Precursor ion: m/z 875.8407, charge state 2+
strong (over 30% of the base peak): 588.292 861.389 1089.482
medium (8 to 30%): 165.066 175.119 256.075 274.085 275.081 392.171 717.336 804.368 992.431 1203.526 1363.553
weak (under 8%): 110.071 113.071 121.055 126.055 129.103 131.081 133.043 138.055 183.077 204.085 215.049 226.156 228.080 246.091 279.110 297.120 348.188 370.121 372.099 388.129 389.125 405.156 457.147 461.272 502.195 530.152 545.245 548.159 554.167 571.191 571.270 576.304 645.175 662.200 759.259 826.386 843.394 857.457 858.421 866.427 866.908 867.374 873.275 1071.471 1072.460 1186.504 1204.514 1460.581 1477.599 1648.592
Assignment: (ac)-AC(cam)NC(cam)NPMGSEPVGC(cam)R, 75%
Measured neutral mass: 1749.667 Da
Fragment ions:
  175.12 y1
  392.17 y3
  588.29 y5
  717.34 y6
  804.37 y7
  861.39 y8
  992.43 y9
  1089.48 y10
  545.25 y10^2
  1203.53 y11
  1363.55 y12
  1477.60 y13
  274.09 b2
  388.13 b3
  548.16 b4
  662.20 b5
  759.26 b6
  571.27 y5-17
  1071.47 y10-18
  1072.46 y10-17
  1186.50 y11-17
  1460.58 y13-17
  256.08 b2-18
  370.12 b3-18
  530.15 b4-18
  645.18 b5-17
  873.28 b7-17
  246.09 a2
  275.08 int(C(cam)N)
  389.13 int(NC(cam)N)
  502.20 int(PMGSE)
  133.04 imm C(cam)

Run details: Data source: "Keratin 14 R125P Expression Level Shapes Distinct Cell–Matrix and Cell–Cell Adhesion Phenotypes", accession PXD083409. Sample organism: Homo sapiens. Sample details: material: integrin adhesion complexes from keratinocytes; time: 72 h culture; extract: DTBP-crosslinked integrin adhesion complex isolation, in-gel trypsin digestion. The protease here was trypsin. What were the spectra measured on? Q Exactive HF.